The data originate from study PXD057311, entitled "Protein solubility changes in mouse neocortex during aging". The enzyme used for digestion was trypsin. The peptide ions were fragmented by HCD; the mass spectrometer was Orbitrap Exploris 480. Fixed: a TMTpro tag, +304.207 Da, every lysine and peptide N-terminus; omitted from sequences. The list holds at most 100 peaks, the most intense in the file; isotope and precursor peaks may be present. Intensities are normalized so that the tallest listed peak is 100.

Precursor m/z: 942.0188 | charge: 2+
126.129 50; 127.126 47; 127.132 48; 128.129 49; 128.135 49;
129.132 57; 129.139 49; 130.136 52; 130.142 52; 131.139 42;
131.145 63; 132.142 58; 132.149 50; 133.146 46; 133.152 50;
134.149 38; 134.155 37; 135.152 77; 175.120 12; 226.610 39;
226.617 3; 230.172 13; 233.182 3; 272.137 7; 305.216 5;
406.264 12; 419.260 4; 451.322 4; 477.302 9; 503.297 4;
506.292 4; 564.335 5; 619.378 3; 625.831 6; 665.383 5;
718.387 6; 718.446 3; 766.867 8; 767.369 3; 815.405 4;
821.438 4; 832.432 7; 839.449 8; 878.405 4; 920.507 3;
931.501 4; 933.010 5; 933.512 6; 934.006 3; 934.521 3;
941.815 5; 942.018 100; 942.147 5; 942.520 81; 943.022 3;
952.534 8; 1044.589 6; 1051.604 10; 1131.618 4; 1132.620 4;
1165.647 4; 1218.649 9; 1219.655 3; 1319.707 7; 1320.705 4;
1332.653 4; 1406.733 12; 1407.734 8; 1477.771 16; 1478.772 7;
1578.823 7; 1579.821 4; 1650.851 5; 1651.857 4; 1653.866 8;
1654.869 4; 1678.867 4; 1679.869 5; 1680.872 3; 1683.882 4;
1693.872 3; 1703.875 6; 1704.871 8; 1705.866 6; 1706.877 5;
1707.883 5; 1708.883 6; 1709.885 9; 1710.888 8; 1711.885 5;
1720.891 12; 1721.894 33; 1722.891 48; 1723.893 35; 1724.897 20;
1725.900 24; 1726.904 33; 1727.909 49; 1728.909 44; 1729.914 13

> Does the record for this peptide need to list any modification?
Nope.

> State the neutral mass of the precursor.
The m/z less the proton mass (1.00728), all multiplied by 2, is 1882.023 Da.

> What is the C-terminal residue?
It is arginine (R).

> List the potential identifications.
TASTSSLVNSQTLNR
Probability correct: 0.99

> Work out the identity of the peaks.
942.018: parent++; 942.520: parent++ M+1; 135.152: reporter ion; 131.145: reporter ion; 132.142: reporter ion; 129.132: reporter ion; 130.136: reporter ion; 130.142: reporter ion; 132.149: reporter ion; 126.129: reporter ion; 133.152: reporter ion; 128.135: reporter ion; 128.129: reporter ion; 129.139: reporter ion; 127.132: reporter ion; 127.126: reporter ion; 133.146: reporter ion; 131.139: reporter ion; 134.149: reporter ion; 134.155: reporter ion; 1477.771: y14+; 1406.733: y13+; 175.120: y1+; 406.264: b1+; 1051.604: b8+; 477.302: b2+; 1218.649: y11+; 839.449: b6+; 952.534: b7+; 1407.734: y13+ M+1; 1478.772: y14+ M+1; 272.137: y2-NH3+; 832.432: y7+; 1319.707: y12+; 933.512: parent-H2O++ M+1; 718.387: y6+; 1044.589: y9+; 933.010: parent-H2O++; 665.383: b4+; 564.335: b3+; 305.216: tag ion; 1131.618: y10+; 503.297: y4+; 931.501: y8+; 1320.705: y12+ M+1; 821.438: b6-H2O+; 815.405: y7-NH3+; 1165.647: b9+; 1132.620: y10+ M+1; 1219.655: y11+ M+1; 934.006: parent-H2O++ M+2; 943.022: parent++ M+2

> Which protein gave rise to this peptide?
TGF-beta-activated kinase 1 and MAP3K7-binding protein 2 (Tab2, Q99K90), residues 348 to 362.

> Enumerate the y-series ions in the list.
y1, y4, y6, y7, y8, y9, y10, y11, y12, y13 and y14.